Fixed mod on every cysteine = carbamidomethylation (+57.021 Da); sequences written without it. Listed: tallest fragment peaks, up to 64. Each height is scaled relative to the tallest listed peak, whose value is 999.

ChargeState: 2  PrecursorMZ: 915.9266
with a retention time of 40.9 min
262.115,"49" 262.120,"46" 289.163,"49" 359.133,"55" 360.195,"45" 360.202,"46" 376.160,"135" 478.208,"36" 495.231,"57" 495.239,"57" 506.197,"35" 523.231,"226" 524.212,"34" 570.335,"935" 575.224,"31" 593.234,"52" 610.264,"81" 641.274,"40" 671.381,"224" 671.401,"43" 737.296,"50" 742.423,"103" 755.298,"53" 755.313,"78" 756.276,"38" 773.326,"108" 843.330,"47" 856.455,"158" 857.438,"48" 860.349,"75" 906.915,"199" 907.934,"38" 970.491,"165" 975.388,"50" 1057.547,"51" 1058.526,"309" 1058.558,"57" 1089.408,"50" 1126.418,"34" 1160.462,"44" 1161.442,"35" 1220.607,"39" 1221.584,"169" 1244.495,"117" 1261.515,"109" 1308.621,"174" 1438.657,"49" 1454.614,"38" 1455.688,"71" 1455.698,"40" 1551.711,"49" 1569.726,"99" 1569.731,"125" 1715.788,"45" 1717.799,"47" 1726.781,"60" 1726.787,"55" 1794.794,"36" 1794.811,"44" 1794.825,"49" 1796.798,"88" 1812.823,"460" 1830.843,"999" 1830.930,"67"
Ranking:
  NFNFSYSN(deam)NATPLANR [0.85]
Mods: deamidation on N8 | Theoretical neutral mass: 1829.8333 Da | Intensity explained: 71% | Cleavages seen: 12 of 15 | Residues the ladder does not order: N1-F2, P12-L13, N15-R16
Fragment assignments: y_2 289.163, y_3 360.202, y_5 570.335, y_6 671.381, y_7 742.423, y_8 856.455, y_10 1058.526, y_11 1221.584, y_12 1308.621, y_13 1455.688, y_14 1569.731, b_2 262.120, b_3 376.160, b_4 523.231, b_5 610.264, b_6 773.326, b_7 860.349, b_8 975.388, b_10 1160.462, b_11 1261.515, y_13-NH3 1438.657, y_14-H2O 1551.711, b_3-NH3 359.133, b_4-NH3 506.197, b_5-NH3 593.234, b_6-H2O 755.313, b_7-NH3 843.330, b_11-NH3 1244.495, b_13-NH3 1454.614, a_4 495.239, prec-H2O^2 906.915, prec 1830.843

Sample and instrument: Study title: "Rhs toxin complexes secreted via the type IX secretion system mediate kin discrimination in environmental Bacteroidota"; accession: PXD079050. Taxon: Chryseobacterium nematophagum. Sample details: material: culture supernatant (secreted proteins); genotype: wild type; time: overnight culture; extract: TCA precipitation. The digest was prepared with trypsin. The instrument in this experiment was timsTOF HT.